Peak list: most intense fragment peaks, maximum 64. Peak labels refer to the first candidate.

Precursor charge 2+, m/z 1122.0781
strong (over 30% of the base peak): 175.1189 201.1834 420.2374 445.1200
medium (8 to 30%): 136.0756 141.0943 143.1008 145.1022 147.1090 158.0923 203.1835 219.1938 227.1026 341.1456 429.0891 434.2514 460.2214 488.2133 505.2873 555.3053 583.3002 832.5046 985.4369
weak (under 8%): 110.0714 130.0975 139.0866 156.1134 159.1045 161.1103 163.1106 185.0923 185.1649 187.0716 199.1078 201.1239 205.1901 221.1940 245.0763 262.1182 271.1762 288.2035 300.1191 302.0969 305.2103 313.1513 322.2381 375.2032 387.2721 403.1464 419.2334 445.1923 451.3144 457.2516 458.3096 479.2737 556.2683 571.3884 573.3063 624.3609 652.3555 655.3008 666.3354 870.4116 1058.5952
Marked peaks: Y immonium (136.0756), y1-17 (158.0923), y1 (175.1189), y2-17 (271.1762), y2 (288.2035), int. GED (302.0969), tag ion (305.2103), int. PEN (341.1456), int. NFL (375.2032), y3 (387.2721), int. TGED (403.1464), b1 (420.2374), int. EDVT (445.1923), y4 (458.3096), int. PENF (488.2133), a2 (555.3053), y5 (571.3884), b2 (583.3002), b3-18 (666.3354), y7 (832.5046), b5 (870.4116), b6 (985.4369), y9 (1058.5952)
Likeliest peptide: [+304.2054]-DYTGEDVTPENFLAVLR
Conf.: firm, 99%
PTMs: an iTRAQ 8-plex tag on the N-terminus
Elemental formula: C93[13C]7H155N24[15N]O33
Calculated mass: 2242.1424 Da
Share of listed intensity explained: 44%
Backbone bonds with an ion: 11 of 16
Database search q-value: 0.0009
Protein match: Legumain (Lgmn, Q9R0J8)
Residues: 104-120
Observed mass: 2242.142 Da
Order taken from the database: T3-E5, V7-T8, P9-E10, N11-F12

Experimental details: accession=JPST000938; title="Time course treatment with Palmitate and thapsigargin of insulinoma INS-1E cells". The sample analysed here came from Rattus rattus. Experimental condition: material: INS-1E insulinoma cells; strain: INS-1E. Protease: trypsin. Fragmentation was carried out by HCD, with LTQ Orbitrap Velos as the instrument.